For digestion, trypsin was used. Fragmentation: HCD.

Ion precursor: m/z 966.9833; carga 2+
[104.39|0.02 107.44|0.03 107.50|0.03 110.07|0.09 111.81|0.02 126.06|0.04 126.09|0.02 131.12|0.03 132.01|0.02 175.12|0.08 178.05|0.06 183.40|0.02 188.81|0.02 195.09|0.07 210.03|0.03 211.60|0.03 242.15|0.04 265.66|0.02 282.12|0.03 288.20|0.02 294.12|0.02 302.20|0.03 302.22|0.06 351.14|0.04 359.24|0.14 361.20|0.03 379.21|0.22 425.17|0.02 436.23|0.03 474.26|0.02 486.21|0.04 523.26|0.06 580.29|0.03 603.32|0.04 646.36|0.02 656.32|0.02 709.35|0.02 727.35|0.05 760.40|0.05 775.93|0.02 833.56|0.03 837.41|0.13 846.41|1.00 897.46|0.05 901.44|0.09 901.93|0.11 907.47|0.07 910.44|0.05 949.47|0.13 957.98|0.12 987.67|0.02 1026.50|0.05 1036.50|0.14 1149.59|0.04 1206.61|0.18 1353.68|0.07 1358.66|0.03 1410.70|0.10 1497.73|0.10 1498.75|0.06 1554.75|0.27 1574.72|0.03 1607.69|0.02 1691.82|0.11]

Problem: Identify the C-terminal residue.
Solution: Arginine [R].

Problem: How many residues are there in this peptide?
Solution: A total of 18 residues.

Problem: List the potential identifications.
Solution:
1. IQHGSGFGIEFNATDALR, probability 0.99

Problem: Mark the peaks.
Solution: 175.12 (y1) | 288.20 (y2) | 359.24 (y3) | 474.26 (y4) | 646.36 (y6) | 760.40 (y7) | 907.47 (y8) | 1036.50 (y9) | 1149.59 (y10) | 1206.61 (y11) | 1353.68 (y12) | 1410.70 (y13) | 1497.73 (y14) | 1554.75 (y15) | 1691.82 (y16) | 846.41 (y16²⁺) | 910.44 (y17²⁺) | 242.15 (b2) | 379.21 (b3) | 436.23 (b4) | 523.26 (b5) | 580.29 (b6) | 727.35 (b7) | 897.46 (b9) | 1026.50 (b10) | 1358.66 (b13) | 1574.72 (b15) | 837.41 (y16-H2O²⁺) | 901.44 (y17-H2O²⁺) | 901.93 (y17-NH3²⁺) | 361.20 (b3-H2O) | 709.35 (b7-H2O) | 957.98 (p-H2O²⁺) | 195.09 (int(HG)) | 282.12 (int(HGS)) | 110.07 (Imm-H)